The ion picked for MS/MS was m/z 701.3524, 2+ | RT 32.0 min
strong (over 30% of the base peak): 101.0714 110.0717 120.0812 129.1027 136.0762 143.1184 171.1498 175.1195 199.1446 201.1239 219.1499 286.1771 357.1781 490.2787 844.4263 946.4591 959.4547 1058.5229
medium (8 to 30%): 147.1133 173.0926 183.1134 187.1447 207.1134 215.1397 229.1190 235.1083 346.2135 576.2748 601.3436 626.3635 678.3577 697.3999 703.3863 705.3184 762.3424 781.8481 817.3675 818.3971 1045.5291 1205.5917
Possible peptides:
- DLQVQLEGTENR (0.99)
Modifications: none
Formula: C57H96N18O23
Monoisotopic mass: 1400.6896 Da
Bonds covered: 7 of 11
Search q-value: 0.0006
Measured neutral mass: 1400.690 Da
Stretches of unproven order: D1-L2, G8-N11
Peak assignments: 175.1195 [y1] | 576.2748 [y5] | 705.3184 [y6] | 818.3971 [y7] | 946.4591 [y8] | 1045.5291 [y9] | 229.1190 [b2] | 357.1781 [b3] | 201.1239 [a2] | 101.0714 [imm(Q)]

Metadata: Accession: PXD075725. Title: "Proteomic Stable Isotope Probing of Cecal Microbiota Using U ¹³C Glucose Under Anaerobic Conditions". Sample details: organism: mouse cecal microbiota; treatment: 100% U-13C glucose labelling; medium: deoxygenated M9 medium with 0.3 g/L sodium thioglycolate; setting: anaerobic incubation. Digestion was done with trypsin. Spectra were acquired by HCD fragmentation; the instrument was Orbitrap Fusion Lumos.